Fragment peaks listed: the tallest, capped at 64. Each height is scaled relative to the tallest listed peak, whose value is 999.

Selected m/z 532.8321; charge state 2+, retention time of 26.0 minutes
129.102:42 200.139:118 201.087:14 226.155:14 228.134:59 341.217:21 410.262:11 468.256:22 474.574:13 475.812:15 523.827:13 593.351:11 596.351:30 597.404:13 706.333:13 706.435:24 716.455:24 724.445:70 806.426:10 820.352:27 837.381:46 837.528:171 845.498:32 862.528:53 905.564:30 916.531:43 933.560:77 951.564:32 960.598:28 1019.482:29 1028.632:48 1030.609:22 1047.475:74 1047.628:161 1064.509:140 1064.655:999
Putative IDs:
  NLLKKHQAL (confidence 0.99)
Modifications: none
Mass error: -0.5 ppm
Intensity explained: 71%
Backbone bonds with an ion: 7 of 8
Source protein: Spectrin alpha chain, non-erythrocytic 1 (SPTAN1, Q13813)
Location: 821-829
Protein's organism: Homo sapiens
Stretches of unproven order: H6-Q7
Identified fragments: 468.256 = y4, 596.351 = y5, 724.445 = y6, 837.528 = y7, 475.812 = y8++, 228.134 = b2, 341.217 = b3, 597.404 = b5, 862.528 = b7, 933.560 = b8, 226.155 = b4-H2O++, 716.455 = b6-H2O, 845.498 = b7-NH3, 916.531 = b8-NH3, 200.139 = a2, 905.564 = a8, 523.827 = p-H2O++, 1064.655 = p

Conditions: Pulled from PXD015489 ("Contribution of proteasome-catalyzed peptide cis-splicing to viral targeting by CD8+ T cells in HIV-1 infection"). The sample was prepared from Homo sapiens. Sample details: strain: C8166; material: T cell line cells; treatment: uninfected; extract: HLA class I-bound peptides (W6/32 immunoprecipitation). The spectra come from peptides that were not subjected to protease digestion. Instrument of acquisition: Orbitrap Fusion Lumos.